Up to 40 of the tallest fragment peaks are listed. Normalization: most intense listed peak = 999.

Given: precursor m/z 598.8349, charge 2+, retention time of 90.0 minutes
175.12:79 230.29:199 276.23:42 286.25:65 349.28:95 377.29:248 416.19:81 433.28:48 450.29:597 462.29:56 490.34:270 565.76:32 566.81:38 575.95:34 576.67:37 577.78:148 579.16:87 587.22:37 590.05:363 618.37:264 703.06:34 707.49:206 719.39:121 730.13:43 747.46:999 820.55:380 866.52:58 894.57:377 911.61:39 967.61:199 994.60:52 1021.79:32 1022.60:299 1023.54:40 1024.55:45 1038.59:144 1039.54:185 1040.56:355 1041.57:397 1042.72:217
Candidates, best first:
  (tmt)-FIQEFQR [99%]
Elemental formula: C53[13C]4H86N13[15N]O14
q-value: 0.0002
Organism: Paratrimastix pyriformis
Precursor neutral mass: 1195.655 Da
Order not fixed by the main ion series: none
Fragment annotation:
175.12 79 y1
230.29 199 unassigned
276.23 42 unassigned
286.25 65 y2-NH3
349.28 95 a1
377.29 248 b1
416.19 81 unassigned
433.28 48 y3-NH3
450.29 597 y3
462.29 56 a2
490.34 270 b2
565.76 32 unassigned
566.81 38 unassigned
575.95 34 unassigned
576.67 37 unassigned
577.78 148 unassigned
579.16 87 y4
587.22 37 unassigned
590.05 363 precursor-H2O++
618.37 264 b3
703.06 34 unassigned
707.49 206 y5
719.39 121 a4
730.13 43 unassigned
747.46 999 b4
820.55 380 y6
866.52 58 a5
894.57 377 b5
911.61 39 unassigned
967.61 199 unassigned
994.60 52 a6
1021.79 32 unassigned
1022.60 299 b6
1023.54 40 b6 isotope
1024.55 45 unassigned
1038.59 144 unassigned
1039.54 185 unassigned
1040.56 355 unassigned
1041.57 397 unassigned
1042.72 217 unassigned

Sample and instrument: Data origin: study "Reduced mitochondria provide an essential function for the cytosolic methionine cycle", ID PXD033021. Derived from Paratrimastix pyriformis. Proteolytic enzyme: trypsin. For these measurements the instrument was Orbitrap Fusion and fragmentation was done by CID. Fragment m/z values are accurate only to about 0.5.